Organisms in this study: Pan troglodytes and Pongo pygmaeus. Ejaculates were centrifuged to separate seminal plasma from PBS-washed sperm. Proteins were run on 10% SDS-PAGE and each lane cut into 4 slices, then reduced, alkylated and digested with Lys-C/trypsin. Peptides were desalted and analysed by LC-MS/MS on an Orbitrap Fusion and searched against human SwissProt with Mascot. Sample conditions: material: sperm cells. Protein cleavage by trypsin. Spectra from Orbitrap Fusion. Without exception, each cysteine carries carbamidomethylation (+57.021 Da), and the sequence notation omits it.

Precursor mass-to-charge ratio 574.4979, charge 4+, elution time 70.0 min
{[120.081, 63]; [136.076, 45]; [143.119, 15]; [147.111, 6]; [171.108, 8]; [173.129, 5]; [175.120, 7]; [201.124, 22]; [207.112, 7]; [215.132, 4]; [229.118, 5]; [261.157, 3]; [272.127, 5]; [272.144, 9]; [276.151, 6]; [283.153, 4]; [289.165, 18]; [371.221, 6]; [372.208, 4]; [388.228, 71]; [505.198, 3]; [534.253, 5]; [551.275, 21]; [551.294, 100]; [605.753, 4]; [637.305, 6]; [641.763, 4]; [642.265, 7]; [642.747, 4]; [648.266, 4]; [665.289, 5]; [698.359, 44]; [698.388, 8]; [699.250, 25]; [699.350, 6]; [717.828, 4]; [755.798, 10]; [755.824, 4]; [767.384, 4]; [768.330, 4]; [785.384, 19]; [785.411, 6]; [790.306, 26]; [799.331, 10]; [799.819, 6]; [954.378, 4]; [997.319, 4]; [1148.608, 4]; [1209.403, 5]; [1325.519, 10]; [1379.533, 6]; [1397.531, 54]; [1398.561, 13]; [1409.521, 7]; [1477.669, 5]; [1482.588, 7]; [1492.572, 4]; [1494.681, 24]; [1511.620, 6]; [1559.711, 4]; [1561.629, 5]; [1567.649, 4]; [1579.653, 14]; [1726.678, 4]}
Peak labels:
175.120 → y1 +R
289.165 → y2 +N
388.228 → y3 +V
551.294 → y4 +Y
276.151 → y4++
698.359 → y5 +F
785.384 → y6 +S
1397.531 → b13
767.384 → y6-H2O
954.378 → y16-NH3++
1379.533 → b13-H2O
1579.653 → b15-H2O
1726.678 → b16-H2O
143.119 → a2
173.129 → int. IS-CO
201.124 → int. IS
229.118 → int. DL
120.081 → imm. F
136.076 → imm. Y
Proposed peptides:
  AVISPDGECSIDDLSFYVNR + a potassium ion in place of a proton (+37.956 Da) (site open), probability 40%